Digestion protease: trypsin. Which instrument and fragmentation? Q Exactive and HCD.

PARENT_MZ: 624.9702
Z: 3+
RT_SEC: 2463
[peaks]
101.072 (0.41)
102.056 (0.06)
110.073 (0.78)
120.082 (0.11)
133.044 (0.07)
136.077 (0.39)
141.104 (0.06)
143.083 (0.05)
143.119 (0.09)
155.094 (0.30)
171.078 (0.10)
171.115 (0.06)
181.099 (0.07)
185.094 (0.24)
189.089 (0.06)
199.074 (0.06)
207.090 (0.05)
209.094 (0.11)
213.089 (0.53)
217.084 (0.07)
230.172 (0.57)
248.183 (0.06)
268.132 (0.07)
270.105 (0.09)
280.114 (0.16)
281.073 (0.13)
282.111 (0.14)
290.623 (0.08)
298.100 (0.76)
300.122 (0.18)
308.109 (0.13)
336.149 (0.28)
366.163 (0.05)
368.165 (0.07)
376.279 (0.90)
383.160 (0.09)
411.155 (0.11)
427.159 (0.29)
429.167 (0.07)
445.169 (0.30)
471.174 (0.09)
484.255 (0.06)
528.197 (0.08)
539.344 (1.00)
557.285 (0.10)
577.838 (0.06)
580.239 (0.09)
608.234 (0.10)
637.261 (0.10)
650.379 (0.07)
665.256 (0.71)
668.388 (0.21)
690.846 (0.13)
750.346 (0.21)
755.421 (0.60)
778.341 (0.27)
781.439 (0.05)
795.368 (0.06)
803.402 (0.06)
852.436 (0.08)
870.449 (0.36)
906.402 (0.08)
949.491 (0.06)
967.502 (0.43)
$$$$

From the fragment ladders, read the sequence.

In neutral form, the 3+ precursor at m/z 624.9702 has a mass of 1871.889 Da.

y series, read from the C-terminus, starting from water plus a proton (19.018):
y1 376.279: +357.261 = K(+229.16)
y2 539.344: +163.065 = Y
y3 668.388: +129.044 = E
y4 755.421: +87.033 = S
y5 870.449: +115.028 = D
y6 967.502: +97.053 = P
From the final y ion to the whole peptide (MH+): 905.39 = residues not identified by this step

b ions, from the N-terminus, starting at a proton (1.007):
b2 298.100: +297.093 = a gap, perhaps C(+57.02) + H
b3 445.169: +147.069 = F
b4 608.234: +163.065 = Y
b5 665.256: +57.022 = G
b6 778.341: +113.085 = L/I
b7 906.402: +128.061 = Q

These steps get as far as <gap 297.093>FYGLQPDSEYK(+229.16), leaving the gaps open. Each L may be isoleucine.

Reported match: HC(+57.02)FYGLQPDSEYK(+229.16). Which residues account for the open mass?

297.093 Da is HC(+57.02), whose residues add up to 297.090.
Total: 1871.872 Da calculated, 1871.889 Da from the precursor.

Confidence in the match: near certain
Annotation:
Imm-Q: 101.072
Imm-E: 102.056
Imm-H: 110.073
Imm-F: 120.082
Imm-C(cam): 133.044
Imm-Y: 136.077
internal GL-CO: 143.119
internal GL: 171.115
internal PD-CO: 185.094
internal SE-CO: 189.089
internal SE-H2O: 199.074
internal PD: 213.089
internal SE: 217.084
cleaved tag: 230.172
a2: 270.105
internal C(+57.02)F-CO: 280.114
internal PDS-H2O: 282.111
b2: 298.100
internal PDS: 300.122
internal C(+57.02)F: 308.109
internal FYG: 368.165
y1: 376.279
b3-H2O: 427.159
internal PDSE: 429.167
b3: 445.169
internal C(+57.02)FY: 471.174
y6²⁺: 484.255
internal C(+57.02)FYG: 528.197
y2: 539.344
a4: 580.239
b4: 608.234
a5: 637.261
y3-H2O: 650.379
b5: 665.256
y3: 668.388
a6: 750.346
y4: 755.421
b6: 778.341
y5-H2O: 852.436
y5: 870.449
b7: 906.402
y6-H2O: 949.491
y6: 967.502